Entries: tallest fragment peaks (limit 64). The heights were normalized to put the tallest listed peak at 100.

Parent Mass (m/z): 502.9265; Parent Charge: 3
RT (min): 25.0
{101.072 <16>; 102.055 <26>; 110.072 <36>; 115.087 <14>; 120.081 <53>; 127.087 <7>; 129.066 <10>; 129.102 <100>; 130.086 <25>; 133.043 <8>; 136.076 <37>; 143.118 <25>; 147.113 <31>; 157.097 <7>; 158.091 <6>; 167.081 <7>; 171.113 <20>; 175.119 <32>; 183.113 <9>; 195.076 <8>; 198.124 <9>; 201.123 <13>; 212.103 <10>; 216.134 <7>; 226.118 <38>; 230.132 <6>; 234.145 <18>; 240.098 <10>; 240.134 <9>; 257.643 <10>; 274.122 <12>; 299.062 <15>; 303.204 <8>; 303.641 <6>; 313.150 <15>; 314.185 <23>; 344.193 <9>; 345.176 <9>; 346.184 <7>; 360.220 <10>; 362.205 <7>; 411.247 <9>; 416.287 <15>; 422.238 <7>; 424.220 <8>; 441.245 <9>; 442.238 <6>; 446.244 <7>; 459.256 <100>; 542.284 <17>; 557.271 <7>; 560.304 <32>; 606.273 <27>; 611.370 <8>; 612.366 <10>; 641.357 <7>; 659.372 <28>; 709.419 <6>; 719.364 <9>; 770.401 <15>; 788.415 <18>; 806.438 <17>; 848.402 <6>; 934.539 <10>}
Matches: {"M[Oxidation]GKLC[Carbamidomethyl]IEVTPQSK": "99%"}
Mods: oxidation on M1 and carbamidomethylation on C5
Theoretical neutral mass: 1505.7582 Da
Explained intensity: 49%
Backbone bonds with an ion: 10 of 12
Protein's organism: Homo sapiens
Stretches of unproven order: M1-K3
Identified fragments:
m/z 101.072: imm(Q)
m/z 102.055: imm(E)
m/z 129.102: y1-H2O
m/z 130.086: y1-NH3
m/z 133.043: imm(C(cam))
m/z 147.113: y1
m/z 167.081: b3²⁺
m/z 216.134: y2-H2O
m/z 230.132: y4²⁺
m/z 234.145: y2
m/z 303.641: b5²⁺
m/z 313.150: int. PQS
m/z 344.193: y3-H2O
m/z 345.176: y3-NH3
m/z 362.205: y3
m/z 441.245: y4-H2O
m/z 446.244: b4
m/z 459.256: y4
m/z 560.304: y5
m/z 606.273: b5
m/z 641.357: y6-H2O
m/z 659.372: y6
m/z 719.364: b6
m/z 770.401: y7-H2O
m/z 788.415: y7
m/z 848.402: b7
Looks chimeric with: VASSTQKFQDLGVK (3+), giving b2 171.113, y3 303.204, y4 416.287, y7 806.438, y8 934.539

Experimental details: Species of origin: Homo sapiens. Sample details: material: primary fibroblasts; treatment: untreated control; extract: nuclear protein fraction; method: LC-MS/MS Q Exactive, data-dependent, label-free. Proteins were proteolysed with trypsin. Frag. method: HCD.